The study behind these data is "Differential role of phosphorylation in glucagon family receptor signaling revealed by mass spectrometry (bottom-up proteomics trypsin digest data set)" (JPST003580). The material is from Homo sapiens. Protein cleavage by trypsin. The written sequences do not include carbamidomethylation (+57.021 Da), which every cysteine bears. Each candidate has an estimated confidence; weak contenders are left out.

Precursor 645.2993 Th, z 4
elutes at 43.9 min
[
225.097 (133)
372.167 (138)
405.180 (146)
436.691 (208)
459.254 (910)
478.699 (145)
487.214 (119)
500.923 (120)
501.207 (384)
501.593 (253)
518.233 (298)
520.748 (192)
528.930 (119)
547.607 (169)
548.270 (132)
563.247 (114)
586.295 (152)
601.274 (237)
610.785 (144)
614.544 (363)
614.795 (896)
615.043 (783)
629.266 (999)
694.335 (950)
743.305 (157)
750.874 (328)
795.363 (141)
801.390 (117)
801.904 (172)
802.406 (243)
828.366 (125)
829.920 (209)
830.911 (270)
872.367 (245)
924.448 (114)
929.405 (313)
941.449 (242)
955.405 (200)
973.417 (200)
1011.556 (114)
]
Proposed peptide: no confident match